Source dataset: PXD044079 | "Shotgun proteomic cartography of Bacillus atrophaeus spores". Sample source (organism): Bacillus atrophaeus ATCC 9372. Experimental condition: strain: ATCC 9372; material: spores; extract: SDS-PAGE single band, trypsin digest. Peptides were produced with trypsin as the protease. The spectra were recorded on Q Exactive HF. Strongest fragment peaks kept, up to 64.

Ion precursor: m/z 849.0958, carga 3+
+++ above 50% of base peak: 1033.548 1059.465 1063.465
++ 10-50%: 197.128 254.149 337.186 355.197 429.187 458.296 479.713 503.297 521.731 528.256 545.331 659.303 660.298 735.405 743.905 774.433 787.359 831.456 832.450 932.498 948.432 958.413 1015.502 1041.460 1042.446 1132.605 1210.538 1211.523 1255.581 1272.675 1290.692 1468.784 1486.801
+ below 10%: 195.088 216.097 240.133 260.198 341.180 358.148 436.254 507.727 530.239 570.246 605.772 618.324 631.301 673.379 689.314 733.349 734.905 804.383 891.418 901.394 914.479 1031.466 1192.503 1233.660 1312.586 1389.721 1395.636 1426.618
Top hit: HGYAVMQNGTPVGTVTTGTQSPTLK - very strong
Share of listed intensity explained: 74%
Backbone bonds with an ion: 20 of 24
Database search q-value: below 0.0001
From protein: Aminomethyltransferase (gcvT, A0ABN3ZFM5)
Location: 298-322
Taxon: Bacillus atrophaeus
Order taken from the database: H1-G2, P11-V12, P22-T23, L24-K25
Ion assignments: {"y2": 260.198, "y4": 458.296, "y5": 545.331, "y6": 673.379, "y7": 774.433, "y8": 831.456, "y9": 932.498, "y10": 1033.548, "y11": 1132.605, "y12": 1233.660, "y13": 1290.692, "y15": 1486.801, "y15^2+": 743.905, "b2": 195.088, "b3": 358.148, "b4": 429.187, "b5": 528.256, "b6": 659.303, "b7": 787.359, "b8": 901.394, "b9": 958.413, "b9^2+": 479.713, "b10": 1059.465, "b10^2+": 530.239, "b12": 1255.581, "b13": 1312.586, "y9-H2O": 914.479, "y13-H2O": 1272.675, "y15-H2O": 1468.784, "y15-H2O^2+": 734.905, "y15-NH3^2+": 735.405, "b10-H2O": 1041.460, "b10-NH3": 1042.446, "b10-NH3^2+": 521.731, "b11-NH3^2+": 570.246, "b14-H2O": 1395.636, "a6": 631.301, "a10": 1031.466, "int(PV)": 197.128, "int(QS)": 216.097, "int(PVG)": 254.149, "int(GTPV)": 355.197}